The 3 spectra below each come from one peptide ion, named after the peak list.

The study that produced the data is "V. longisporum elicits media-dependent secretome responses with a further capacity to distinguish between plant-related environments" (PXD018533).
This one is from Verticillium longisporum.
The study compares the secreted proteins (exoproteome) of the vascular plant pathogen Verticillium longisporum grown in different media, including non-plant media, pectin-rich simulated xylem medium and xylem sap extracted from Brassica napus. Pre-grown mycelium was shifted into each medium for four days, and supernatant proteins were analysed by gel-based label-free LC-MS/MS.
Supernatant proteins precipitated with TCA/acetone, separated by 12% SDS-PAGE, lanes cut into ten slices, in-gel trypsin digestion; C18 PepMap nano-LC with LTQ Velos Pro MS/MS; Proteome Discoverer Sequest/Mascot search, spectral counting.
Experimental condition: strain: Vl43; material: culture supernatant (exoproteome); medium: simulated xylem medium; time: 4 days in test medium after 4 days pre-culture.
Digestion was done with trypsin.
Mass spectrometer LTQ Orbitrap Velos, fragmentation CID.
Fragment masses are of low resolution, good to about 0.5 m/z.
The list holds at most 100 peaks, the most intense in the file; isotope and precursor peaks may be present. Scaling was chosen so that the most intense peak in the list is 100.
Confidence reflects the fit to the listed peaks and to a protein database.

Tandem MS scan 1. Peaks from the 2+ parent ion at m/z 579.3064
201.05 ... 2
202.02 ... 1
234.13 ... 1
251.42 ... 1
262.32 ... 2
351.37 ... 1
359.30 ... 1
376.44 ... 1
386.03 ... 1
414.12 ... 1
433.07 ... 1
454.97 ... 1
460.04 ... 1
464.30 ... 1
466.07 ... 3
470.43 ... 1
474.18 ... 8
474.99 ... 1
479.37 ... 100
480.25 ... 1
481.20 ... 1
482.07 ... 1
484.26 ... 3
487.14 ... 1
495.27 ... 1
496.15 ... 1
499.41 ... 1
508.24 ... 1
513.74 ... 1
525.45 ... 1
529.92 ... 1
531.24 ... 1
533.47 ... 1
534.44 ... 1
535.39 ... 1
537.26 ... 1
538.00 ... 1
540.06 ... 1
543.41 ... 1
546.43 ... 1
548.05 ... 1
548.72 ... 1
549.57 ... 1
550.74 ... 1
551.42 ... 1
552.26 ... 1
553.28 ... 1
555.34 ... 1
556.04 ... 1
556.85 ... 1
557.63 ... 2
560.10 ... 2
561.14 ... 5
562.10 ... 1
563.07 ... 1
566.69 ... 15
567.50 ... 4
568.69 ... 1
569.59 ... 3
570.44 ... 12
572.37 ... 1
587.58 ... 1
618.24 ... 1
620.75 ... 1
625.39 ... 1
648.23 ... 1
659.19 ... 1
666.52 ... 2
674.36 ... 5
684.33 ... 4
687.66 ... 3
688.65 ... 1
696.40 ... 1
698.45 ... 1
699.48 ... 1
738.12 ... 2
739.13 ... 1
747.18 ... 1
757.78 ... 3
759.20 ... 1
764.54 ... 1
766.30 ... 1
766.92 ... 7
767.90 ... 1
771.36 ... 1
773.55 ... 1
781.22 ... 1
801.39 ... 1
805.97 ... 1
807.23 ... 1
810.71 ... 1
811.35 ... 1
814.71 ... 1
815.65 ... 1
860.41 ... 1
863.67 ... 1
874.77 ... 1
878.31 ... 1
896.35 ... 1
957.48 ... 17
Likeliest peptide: VTPSVSIPDDK
Assignment confidence: 0.90
Modified residues: none
Chemical formula: C50H84N12O19
Calculated mass: 1156.5976 Da
Mass error: +0.6 ppm
Explained intensity: 60%
Neutral mass: 1156.598 Da
Assignments:
474.18: y4
674.36: y6
957.48: y9
479.37: y9²⁺
201.05: b2
484.26: b5
684.33: b7
570.44: precursor-H2O²⁺
474.99: y4 13C

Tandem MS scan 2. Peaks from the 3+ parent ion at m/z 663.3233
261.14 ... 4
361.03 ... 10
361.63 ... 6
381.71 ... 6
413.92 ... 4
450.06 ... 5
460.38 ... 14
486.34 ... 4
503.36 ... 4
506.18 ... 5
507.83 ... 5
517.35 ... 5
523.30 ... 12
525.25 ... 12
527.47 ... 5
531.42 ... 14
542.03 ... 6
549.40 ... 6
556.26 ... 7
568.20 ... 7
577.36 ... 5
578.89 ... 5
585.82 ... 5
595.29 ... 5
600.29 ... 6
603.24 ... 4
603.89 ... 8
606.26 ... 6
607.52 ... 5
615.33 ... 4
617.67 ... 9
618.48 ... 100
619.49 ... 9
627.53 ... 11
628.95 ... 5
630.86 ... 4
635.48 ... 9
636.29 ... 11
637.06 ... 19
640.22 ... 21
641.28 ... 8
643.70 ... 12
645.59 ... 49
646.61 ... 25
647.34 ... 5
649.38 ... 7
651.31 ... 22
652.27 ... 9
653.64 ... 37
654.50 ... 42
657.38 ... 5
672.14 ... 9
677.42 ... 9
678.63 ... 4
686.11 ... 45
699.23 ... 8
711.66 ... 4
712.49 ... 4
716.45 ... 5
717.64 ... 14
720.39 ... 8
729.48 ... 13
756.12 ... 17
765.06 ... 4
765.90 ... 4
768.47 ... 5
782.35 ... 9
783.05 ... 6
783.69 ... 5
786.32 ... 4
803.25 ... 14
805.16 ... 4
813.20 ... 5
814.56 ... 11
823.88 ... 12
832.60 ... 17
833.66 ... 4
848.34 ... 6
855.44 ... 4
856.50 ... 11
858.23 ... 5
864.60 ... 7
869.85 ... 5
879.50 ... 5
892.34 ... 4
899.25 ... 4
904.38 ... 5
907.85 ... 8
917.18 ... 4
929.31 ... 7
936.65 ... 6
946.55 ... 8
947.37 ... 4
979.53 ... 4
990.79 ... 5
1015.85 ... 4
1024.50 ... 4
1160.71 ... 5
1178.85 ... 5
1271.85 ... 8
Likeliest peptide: LFYTQEM[Oxidation]INDVSAVWR
Assignment confidence: 0.99
Modified residues: oxidation on M7
Chemical formula: C90H134N22O27S
Calculated mass: 1986.9509 Da
Mass error: -1.4 ppm
Explained intensity: 41%
Neutral mass: 1986.948 Da
Assignments:
460.38: y3
531.42: y4
618.48: y5
717.64: y6
832.60: y7
946.55: y8
603.89: y10²⁺
783.05: y13²⁺
864.60: y14²⁺
261.14: b2
525.25: b4
653.64: b5
782.35: b6
1271.85: b10
686.11: b11²⁺
729.48: b12²⁺
907.85: b15²⁺
635.48: b5-H2O
627.53: b10-H2O²⁺
756.12: b13-H2O²⁺
636.29: b10²⁺ or b5-NH3
814.56: b14²⁺ or y7-H2O
619.49: y5 13C
833.66: y7 13C
947.37: y8 13C

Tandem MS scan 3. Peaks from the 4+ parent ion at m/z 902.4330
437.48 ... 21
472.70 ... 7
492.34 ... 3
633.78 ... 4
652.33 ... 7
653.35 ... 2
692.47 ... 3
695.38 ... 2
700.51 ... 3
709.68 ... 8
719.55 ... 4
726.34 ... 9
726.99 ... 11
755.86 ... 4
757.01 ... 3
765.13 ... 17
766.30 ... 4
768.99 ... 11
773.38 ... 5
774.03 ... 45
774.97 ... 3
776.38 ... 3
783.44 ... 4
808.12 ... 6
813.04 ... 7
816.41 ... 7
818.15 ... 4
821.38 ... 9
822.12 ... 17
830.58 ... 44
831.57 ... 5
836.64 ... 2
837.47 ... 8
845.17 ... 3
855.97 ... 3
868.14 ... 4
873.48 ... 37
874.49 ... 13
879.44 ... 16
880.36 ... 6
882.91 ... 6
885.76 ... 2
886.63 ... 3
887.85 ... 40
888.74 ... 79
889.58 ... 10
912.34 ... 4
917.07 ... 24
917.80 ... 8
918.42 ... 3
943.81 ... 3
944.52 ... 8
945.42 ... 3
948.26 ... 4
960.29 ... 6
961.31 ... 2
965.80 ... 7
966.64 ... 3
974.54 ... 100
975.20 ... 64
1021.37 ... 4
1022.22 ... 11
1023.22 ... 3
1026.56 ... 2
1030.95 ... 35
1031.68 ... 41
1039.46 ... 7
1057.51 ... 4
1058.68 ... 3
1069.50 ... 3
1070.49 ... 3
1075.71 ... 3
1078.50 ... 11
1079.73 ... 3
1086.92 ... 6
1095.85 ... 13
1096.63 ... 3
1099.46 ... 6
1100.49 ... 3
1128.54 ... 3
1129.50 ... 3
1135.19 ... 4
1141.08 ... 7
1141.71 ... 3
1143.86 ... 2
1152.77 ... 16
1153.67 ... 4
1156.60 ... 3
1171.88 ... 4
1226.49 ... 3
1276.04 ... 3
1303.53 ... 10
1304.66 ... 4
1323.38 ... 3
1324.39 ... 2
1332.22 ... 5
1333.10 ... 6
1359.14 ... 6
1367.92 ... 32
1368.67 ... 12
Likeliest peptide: SVDEVHVADFGFNELDGPLNWHALAPGNINC[Carbamidomethyl]AK
Assignment confidence: 0.99
Modified residues: carbamidomethylation on C31
Chemical formula: C160H236N44O50S
Calculated mass: 3605.6998 Da
Mass error: +0.9 ppm
Explained intensity: 56%
Neutral mass: 3605.703 Da
Assignments:
492.34: y4
776.38: y7
873.48: y8
437.48: y8²⁺
944.52: y9
1057.51: y10
726.34: y13²⁺
917.07: y17²⁺
974.54: y18²⁺
1030.95: y19²⁺
1095.85: y20²⁺
1152.77: y21²⁺
768.99: y21³⁺
837.47: b8
1099.46: b10
1156.60: b11
1303.53: b12
774.03: b14²⁺
830.58: b15²⁺
887.85: b16²⁺
1078.50: b20²⁺
1367.92: b25²⁺
888.74: y16²⁺ or b24³⁺
874.49: y8 13C
945.42: y9 13C
1058.68: y10 13C
1100.49: b10 13C
1304.66: b12 13C